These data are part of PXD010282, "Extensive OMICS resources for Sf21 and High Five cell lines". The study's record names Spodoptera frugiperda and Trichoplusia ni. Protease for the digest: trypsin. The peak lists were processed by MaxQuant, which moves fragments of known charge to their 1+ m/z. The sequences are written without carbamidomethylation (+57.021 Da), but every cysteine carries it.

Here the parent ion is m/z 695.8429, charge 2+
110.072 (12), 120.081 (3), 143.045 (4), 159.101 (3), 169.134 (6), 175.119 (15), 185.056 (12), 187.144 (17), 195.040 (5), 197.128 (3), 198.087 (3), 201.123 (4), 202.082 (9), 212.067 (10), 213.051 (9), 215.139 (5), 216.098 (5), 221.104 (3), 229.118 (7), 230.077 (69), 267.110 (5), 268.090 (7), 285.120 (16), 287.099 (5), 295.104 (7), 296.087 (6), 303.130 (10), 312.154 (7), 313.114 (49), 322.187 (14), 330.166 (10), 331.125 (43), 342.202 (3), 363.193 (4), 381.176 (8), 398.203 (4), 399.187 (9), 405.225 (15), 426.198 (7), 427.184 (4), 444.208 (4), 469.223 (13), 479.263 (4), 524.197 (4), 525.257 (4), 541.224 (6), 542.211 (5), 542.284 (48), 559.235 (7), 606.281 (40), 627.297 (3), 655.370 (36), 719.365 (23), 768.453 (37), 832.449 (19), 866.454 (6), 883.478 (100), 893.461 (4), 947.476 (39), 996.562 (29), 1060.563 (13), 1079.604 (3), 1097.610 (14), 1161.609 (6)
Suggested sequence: DNTIDLLHM(ox)FR
Probability: 99%
Next best: none
Modified residues: oxidation on M9; Theoretical neutral mass: 1389.6711 Da; Precursor error: +0.1 ppm; Matched intensity: 86%; Bonds covered: 9 of 10; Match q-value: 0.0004; Observed mass: 1389.671 Da; Residues the ladder does not order: D1-N2
Matched peaks: {"110.072": "imm H", "120.081": "imm F", "175.119": "y1", "187.144": "int(TI-CO)", "197.128": "int(TI-H2O)", "198.087": "int(NT-H2O)", "201.123": "int(ID-CO)", "202.082": "a2", "212.067": "b2-H2O", "213.051": "b2-NH3", "215.139": "int(TI)", "216.098": "int(NT)", "229.118": "int(ID)", "230.077": "b2", "303.130": "a3", "312.154": "int(TID-H2O)", "313.114": "b3-H2O", "322.187": "y2", "330.166": "int(TID)", "331.125": "b3", "342.202": "int(IDL)", "405.225": "y3-CH4SO", "426.198": "b4-H2O", "427.184": "b4-NH3", "444.208": "b4", "469.223": "y3", "479.263": "int(DLLH)", "541.224": "b5-H2O", "542.211": "b5-NH3", "542.284": "y4-CH4SO", "559.235": "b5", "606.281": "y4", "655.370": "y5-CH4SO", "719.365": "y5", "768.453": "y6-CH4SO", "832.449": "y6", "883.478": "y7-CH4SO", "947.476": "y7", "996.562": "y8-CH4SO", "1060.563": "y8", "1097.610": "y9-CH4SO", "1161.609": "y9"}